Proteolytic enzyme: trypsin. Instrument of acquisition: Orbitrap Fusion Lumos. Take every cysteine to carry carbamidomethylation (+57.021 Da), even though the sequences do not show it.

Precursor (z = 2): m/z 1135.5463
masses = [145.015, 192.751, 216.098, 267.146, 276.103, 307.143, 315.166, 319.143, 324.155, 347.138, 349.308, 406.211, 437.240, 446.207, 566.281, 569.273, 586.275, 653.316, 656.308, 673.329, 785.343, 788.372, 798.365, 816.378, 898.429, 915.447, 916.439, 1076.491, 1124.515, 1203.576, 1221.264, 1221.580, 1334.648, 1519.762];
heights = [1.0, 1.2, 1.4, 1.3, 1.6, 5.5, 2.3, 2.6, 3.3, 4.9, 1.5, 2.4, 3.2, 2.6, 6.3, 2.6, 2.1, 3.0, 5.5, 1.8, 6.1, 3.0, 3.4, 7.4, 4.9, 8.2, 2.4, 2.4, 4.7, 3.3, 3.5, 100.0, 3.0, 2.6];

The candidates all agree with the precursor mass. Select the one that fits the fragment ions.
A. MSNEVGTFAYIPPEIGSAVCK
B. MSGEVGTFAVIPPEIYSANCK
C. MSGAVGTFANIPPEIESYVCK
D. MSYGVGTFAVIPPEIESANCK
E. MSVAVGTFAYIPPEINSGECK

C - MSGAVGTFANIPPEIESYVCK. b and y ions matched in the spectrum: 2 for A, 2 for B, 13 for C, 1 for D and 1 for E.

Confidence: 99%
Peak identities: 216.098: int. SGA, 276.103: b_3, 307.143: y_2, 315.166: int. SGAV, 319.143: a_4, 324.155: int. PPE, 347.138: b_4, 406.211: y_3, 437.240: int. IPPE, 446.207: b_5, 566.281: int. PPEIE, 569.273: y_4, 586.275: b_7-18, 653.316: int. PPEIES, 656.308: y_5, 785.343: y_6, 898.429: y_7, 1124.515: y_9, 1203.576: y_10-18, 1221.580: y_10, 1334.648: y_11, 1519.762: y_13